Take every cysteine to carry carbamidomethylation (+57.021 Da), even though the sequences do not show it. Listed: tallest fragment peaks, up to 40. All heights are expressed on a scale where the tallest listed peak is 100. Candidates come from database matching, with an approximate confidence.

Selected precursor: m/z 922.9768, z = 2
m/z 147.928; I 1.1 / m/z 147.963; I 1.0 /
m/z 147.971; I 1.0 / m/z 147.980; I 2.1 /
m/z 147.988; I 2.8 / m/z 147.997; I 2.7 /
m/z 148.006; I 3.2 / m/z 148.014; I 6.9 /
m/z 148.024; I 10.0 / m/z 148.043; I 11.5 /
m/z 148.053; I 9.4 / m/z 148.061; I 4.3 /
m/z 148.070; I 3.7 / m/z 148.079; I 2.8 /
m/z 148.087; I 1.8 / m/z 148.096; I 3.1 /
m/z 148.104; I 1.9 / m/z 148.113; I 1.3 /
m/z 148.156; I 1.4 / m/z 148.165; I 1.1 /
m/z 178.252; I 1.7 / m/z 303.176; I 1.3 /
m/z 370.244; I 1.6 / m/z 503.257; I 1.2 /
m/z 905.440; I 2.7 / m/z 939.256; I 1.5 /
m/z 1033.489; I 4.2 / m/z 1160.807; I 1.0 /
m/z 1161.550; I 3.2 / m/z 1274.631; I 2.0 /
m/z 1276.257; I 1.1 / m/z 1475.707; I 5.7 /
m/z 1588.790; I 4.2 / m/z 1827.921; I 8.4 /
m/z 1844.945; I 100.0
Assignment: KQISNLQQSISDAEQR
Confidence: high, 90%
Molecular formula: C75H129N25O29
Monoisotopic mass: 1843.9388 Da
Precursor error: +0.1 ppm
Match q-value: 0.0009
From protein: Keratin, type II cytoskeletal 1 (KRT1, P04264)
Protein positions: 417-432
Protein's organism: Homo sapiens
Order not fixed by the main ion series: K1-Q2, S4-N5, S9-D12, A13-E14, Q15-R16
Annotation: 303.18 = y2 | 503.26 = y4 | 905.44 = y8 | 1033.49 = y9 | 1161.55 = y10 | 1274.63 = y11 | 1475.71 = y13 | 1588.79 = y14 | 370.24 = b3 | 1844.95 = parent

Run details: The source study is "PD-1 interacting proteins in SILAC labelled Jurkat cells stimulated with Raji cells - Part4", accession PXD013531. Derived from Homo sapiens. Proteolysis: trypsin. These spectra were measured on Orbitrap Fusion Lumos. The software merged each recognised isotope cluster into one peak at charge 1.